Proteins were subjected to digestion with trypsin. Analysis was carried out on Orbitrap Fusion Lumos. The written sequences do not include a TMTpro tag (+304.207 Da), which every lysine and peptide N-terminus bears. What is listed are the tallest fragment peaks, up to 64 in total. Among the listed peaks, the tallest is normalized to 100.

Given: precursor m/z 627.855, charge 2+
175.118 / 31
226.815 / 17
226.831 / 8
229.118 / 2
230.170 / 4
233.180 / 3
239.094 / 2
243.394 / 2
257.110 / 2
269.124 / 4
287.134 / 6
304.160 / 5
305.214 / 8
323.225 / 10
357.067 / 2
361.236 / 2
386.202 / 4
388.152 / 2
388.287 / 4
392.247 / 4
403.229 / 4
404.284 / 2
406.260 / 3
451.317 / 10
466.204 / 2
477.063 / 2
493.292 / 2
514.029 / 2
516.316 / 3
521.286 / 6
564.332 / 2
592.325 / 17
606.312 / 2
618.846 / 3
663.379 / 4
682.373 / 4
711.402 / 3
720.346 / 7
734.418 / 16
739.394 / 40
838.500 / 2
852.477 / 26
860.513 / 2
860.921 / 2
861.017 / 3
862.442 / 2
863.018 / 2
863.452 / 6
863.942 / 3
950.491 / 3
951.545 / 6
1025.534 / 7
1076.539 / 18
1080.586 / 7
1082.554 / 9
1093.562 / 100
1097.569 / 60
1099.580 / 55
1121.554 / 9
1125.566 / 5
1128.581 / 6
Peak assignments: {"175.12": "y1", "304.16": "y2", "403.23": "y3", "516.32": "y4", "663.38": "y5", "734.42": "y6", "863.45": "y7", "392.25": "b1", "521.29": "b2", "592.33": "b3", "739.39": "b4", "852.48": "b5", "951.55": "b6", "1080.59": "b7", "287.13": "y2-NH3", "386.20": "y3-NH3", "493.29": "a2", "564.33": "a3", "711.40": "a4", "618.85": "p-H2O(2+)", "305.21": "tag ion"}
Peptide candidates: {"SEAFIVER": "99%"}
Share of listed intensity explained: 35% | Bond coverage: 7 of 7 | Order not shown by the fragments: none